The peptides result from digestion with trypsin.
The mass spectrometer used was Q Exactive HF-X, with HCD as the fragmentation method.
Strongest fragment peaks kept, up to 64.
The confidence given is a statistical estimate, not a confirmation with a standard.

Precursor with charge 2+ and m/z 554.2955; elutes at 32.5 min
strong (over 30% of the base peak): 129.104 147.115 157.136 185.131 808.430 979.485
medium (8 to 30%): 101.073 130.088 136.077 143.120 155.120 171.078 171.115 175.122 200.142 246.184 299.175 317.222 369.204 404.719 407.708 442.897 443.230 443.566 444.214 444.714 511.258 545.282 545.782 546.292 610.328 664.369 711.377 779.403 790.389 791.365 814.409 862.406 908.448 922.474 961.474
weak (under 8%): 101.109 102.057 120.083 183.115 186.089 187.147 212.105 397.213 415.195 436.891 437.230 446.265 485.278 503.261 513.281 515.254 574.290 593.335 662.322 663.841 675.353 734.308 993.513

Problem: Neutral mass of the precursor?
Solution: (m/z − 1.00728) × 2 = 1106.576 Da.

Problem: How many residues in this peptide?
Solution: 10 residues long.

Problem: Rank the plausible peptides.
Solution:
1) KAEDAFEAVK (99%)

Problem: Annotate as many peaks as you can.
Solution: y1-18 129.104, y1 147.115, y9 979.485, y8 908.448, precursor-17^2 545.782, y1-17 130.088, b8 862.406, y3 317.222, y6 664.369, b7 791.365, y2 246.184, y7 779.403, b9 961.474, b2 200.142, b4 444.214, y5 593.335, imm(F) 120.083, b6 662.322, b2-17 183.115, y4 446.265, b5 515.254, imm(E) 102.057, a1 101.109

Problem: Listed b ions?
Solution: b2, b4, b5, b6, b7, b8 and b9.

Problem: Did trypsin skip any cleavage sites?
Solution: 1, after K1.